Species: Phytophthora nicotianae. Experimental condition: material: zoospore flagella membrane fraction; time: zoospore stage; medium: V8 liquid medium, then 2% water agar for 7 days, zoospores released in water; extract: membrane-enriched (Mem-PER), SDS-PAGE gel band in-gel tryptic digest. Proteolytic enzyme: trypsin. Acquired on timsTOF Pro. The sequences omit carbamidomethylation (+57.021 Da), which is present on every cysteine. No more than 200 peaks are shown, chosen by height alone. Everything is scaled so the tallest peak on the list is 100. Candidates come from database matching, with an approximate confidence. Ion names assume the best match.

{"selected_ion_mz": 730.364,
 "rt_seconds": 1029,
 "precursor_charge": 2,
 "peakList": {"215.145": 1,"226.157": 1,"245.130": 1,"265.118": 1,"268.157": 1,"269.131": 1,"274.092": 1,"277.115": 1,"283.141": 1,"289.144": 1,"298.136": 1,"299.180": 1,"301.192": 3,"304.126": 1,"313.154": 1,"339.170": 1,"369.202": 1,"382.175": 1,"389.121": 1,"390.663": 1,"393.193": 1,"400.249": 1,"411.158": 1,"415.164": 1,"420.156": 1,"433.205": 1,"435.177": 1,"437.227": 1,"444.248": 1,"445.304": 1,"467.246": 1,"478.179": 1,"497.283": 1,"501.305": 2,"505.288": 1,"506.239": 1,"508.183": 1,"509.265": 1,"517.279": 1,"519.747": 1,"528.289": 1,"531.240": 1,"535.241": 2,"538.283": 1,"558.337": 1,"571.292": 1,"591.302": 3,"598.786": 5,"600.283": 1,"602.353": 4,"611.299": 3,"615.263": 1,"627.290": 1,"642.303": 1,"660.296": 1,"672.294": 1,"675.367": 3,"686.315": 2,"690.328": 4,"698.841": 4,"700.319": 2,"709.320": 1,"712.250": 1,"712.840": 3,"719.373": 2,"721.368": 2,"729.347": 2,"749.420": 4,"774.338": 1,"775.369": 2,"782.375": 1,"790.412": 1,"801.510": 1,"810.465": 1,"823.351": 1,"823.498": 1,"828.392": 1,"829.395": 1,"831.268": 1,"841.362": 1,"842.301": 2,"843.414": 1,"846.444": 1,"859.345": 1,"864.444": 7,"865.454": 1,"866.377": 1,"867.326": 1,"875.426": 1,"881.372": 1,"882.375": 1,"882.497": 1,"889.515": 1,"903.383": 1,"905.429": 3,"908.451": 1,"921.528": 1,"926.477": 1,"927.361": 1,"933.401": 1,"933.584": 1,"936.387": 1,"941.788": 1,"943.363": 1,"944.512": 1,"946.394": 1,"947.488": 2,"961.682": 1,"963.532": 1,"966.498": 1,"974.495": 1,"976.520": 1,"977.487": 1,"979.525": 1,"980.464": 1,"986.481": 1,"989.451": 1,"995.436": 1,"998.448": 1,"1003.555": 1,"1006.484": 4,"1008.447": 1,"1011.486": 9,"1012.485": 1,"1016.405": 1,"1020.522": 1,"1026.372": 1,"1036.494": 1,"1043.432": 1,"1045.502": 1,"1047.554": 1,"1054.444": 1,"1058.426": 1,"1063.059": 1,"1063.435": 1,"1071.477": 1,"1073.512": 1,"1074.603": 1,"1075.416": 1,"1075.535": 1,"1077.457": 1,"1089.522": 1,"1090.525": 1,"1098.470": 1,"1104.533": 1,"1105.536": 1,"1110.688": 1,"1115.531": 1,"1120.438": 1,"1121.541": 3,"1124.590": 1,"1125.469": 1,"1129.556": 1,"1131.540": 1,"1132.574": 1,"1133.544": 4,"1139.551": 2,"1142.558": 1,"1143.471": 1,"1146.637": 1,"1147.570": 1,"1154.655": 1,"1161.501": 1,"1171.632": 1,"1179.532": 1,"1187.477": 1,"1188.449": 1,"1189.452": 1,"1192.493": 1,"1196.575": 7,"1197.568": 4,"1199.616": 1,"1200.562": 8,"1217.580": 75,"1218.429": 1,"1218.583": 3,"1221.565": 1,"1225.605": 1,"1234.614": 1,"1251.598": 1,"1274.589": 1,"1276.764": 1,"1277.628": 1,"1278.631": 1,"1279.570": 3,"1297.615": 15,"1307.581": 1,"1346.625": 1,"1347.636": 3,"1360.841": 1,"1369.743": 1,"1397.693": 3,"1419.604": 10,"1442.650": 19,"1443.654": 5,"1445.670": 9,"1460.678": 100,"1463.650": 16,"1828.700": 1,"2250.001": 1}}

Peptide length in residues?
13 residues in total.

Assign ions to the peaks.
444.248 y4, 591.302 y5, 719.373 y6, 790.412 y7, 905.429 y8, 1006.484 y9, 1217.580 y11, 1346.625 y12, 989.451 y9-NH3, 1200.562 y11-NH3, 600.283 y11-H2O²⁺, 998.448 b9-H2O, 1218.583 y11 13C

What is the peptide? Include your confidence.
IEPNTDAQFPAEK
Match confidence: confident, 99%
Other candidates: none

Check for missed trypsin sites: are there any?
None.

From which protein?
GST C-terminal domain-containing protein (L917_01771, W2LW38), residues 36 to 48; number of other genes with the same peptide: 4.

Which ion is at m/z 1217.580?
Identity of m/z 1217.580: y11 - the last 11 residues (PNTDAQFPAEK), charge 1+.